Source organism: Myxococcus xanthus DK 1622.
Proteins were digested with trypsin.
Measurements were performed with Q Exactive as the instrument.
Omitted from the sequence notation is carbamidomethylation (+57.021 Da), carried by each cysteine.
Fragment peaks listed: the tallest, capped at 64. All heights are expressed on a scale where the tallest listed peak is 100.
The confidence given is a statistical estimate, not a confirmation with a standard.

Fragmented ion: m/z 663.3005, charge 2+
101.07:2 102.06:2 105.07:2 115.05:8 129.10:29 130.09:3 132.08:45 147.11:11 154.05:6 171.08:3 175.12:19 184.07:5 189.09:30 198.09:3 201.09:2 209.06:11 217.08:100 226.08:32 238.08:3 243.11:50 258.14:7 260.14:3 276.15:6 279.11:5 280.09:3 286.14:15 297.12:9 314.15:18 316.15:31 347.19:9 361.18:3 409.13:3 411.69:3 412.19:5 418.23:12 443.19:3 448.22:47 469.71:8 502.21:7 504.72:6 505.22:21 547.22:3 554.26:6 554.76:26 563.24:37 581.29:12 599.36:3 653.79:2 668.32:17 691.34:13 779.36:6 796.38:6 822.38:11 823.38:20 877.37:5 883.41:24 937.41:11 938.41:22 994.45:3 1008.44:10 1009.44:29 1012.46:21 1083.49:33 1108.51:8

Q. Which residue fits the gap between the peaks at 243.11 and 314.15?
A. gap=71.04; residue=alanine (A); residue mass=71.04

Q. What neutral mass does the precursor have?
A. It comes to 1324.586 Da, via (m/z − 1.00728) × 2.

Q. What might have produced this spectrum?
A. NQAESQSYAAEK
Reliability: almost certain

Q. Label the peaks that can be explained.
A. [(101.07, "Q immonium"), (102.06, "E immonium"), (129.10, "y1-H2O"), (130.09, "y1-NH3"), (147.11, "y1"), (226.08, "b2-NH3"), (243.11, "b2"), (258.14, "y2-H2O"), (276.15, "y2"), (297.12, "b3-NH3"), (314.15, "b3"), (347.19, "y3"), (418.23, "y4"), (443.19, "b4"), (581.29, "y5"), (668.32, "y6"), (779.36, "y7-NH3"), (796.38, "y7"), (883.41, "y8"), (994.45, "y9-H2O"), (1012.46, "y9"), (1083.49, "y10")]

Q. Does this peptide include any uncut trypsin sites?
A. Zero.

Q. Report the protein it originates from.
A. Chaperone protein DnaK (dnaK, A0AAE6KSK2), residues 530 to 541.

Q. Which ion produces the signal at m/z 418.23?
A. The peak at m/z 418.23 comes from y4, that is, the last 4 residues (AAEK), charge 1+.